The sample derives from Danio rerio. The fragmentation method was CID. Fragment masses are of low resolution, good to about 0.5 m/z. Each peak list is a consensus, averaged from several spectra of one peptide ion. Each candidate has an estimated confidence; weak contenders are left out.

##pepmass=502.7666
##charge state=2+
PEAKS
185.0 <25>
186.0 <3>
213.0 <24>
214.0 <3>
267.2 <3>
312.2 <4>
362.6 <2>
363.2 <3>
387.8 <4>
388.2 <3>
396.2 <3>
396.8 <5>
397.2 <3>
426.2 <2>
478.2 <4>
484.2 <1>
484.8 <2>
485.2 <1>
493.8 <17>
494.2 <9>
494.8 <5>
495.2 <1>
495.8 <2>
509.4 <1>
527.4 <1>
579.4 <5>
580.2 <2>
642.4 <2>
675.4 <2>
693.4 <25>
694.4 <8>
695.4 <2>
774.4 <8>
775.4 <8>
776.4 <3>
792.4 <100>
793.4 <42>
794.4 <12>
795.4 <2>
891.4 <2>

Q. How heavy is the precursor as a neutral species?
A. Neutral mass = 2 × (m/z − 1.00728) = 1003.519 Da.

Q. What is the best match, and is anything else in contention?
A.
1. LVVNTDSEK - 0.99

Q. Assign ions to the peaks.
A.
213.0	b2
312.2	b3
363.2	y3
387.8	y7-H2O(2+)
396.8	y7(2+)
426.2	b4
478.2	y4
493.8	precursor-H2O(2+)
579.4	y5
642.4	b6
693.4	y6
694.4	y6 M+1
774.4	y7-H2O
792.4	y7
793.4	y7 M+1

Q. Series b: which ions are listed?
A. b2, b3, b4 and b6.